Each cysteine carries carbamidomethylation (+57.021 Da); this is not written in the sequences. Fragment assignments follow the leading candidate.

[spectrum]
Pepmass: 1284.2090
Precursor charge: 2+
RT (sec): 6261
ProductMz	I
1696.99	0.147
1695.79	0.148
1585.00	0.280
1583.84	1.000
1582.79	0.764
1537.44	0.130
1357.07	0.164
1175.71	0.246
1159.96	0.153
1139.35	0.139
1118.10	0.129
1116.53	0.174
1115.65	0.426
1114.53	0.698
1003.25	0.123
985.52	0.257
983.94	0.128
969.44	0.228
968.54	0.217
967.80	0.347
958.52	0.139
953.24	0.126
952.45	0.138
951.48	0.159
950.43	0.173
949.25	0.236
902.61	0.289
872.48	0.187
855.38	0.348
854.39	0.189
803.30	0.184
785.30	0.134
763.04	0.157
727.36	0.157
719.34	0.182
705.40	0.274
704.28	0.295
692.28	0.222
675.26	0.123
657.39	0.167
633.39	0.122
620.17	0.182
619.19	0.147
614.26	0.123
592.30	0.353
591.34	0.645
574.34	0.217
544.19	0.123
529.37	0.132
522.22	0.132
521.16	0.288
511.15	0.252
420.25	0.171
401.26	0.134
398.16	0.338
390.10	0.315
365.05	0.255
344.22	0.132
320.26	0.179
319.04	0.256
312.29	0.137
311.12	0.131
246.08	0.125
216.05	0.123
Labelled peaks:
591.34: y5
704.28: y6 +L
803.30: y7 +V
902.61: y8 +V
1114.53: y10 +PD
1582.79: y15
1695.79: y16 +I
216.05: b2 +NT
529.37: b5 +LSI
872.48: b8 +NTQ
985.52: b9 +I
574.34: y5-NH3
311.12: b3-H2O
312.29: b3-NH3
398.16: b4-H2O
511.15: b5-H2O
727.36: b7-NH3
854.39: b8-H2O
855.38: b8-NH3
968.54: b9-NH3
1115.65: y10 isotope
Rank 1: NTLSINTQIPNGSIPDVVLPFSIK 90%
Modifications: none
Chemical formula: C116H191N29O36
Theoretical neutral mass: 2566.4007 Da
Mass error: +1.1 ppm
Bond coverage: 9 of 23
Protein: TFIIB-type zinc ribbon-containing protein (HMPREF0389_01375, D6GTD7)
Species: Filifactor alocis
Observed mass: 2566.403 Da

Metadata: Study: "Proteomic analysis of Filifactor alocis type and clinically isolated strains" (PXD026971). Sample organism: Filifactor alocis. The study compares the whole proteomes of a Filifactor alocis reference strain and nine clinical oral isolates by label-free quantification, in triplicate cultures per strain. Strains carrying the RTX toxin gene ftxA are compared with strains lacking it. Sample conditions: material: cells; medium: fastidious anaerobe agar; time: 3 days; extract: tryptic digest (PreOmics iST). Enzyme used for proteolysis: trypsin. Fragmentation was carried out by HCD, with Orbitrap Fusion as the instrument. Fragment tolerance: 0.5 m/z.